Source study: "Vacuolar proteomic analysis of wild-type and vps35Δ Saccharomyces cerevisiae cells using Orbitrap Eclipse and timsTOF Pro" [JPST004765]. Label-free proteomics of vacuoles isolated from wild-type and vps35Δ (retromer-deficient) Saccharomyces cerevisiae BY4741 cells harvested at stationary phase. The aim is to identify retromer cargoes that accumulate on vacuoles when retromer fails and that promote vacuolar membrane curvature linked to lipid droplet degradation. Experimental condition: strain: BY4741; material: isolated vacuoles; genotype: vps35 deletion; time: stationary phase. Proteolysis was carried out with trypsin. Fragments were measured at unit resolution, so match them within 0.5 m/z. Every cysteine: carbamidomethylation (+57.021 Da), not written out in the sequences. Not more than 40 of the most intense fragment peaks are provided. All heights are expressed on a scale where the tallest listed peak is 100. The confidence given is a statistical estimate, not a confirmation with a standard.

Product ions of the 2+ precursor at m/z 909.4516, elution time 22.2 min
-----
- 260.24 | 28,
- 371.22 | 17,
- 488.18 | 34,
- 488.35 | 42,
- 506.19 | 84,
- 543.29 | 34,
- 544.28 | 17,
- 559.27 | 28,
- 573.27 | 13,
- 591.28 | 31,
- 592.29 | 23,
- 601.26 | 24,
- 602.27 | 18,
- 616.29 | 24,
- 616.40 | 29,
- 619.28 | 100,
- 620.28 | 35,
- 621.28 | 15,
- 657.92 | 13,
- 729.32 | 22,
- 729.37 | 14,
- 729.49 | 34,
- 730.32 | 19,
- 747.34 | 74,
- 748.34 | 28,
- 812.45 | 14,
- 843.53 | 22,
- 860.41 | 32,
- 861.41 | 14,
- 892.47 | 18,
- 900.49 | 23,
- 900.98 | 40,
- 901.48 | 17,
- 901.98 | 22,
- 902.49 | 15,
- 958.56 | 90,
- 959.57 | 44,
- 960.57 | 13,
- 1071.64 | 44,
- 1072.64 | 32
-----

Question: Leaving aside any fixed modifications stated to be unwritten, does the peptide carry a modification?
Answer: None.

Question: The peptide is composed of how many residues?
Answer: The peptide has 16 residues.

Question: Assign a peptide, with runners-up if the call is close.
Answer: GMSDDLQIDNLQDIIK, 99%

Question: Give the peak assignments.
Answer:
| m/z | ion |
|---|---|
| 260.24 | y2+ |
| 488.18 | b5-H2O+ |
| 488.35 | y4+ |
| 506.19 | b5+ |
| 591.28 | a6+ |
| 601.26 | b6-H2O+ |
| 616.40 | y5+ |
| 619.28 | b6+ |
| 620.28 | b6+ isotope |
| 729.32 | b7-H2O+ |
| 729.49 | y6+ |
| 747.34 | b7+ |
| 748.34 | b7+ isotope |
| 843.53 | y7+ |
| 860.41 | b8+ |
| 861.41 | b8+ isotope |
| 900.49 | precursor-H2O++ |
| 958.56 | y8+ |
| 959.57 | y8+ isotope |
| 1071.64 | y9+ |
| 1072.64 | y9+ isotope |

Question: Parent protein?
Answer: Vacuolar protein sorting-associated protein 41 (VPS41, P38959), residues 919 to 934.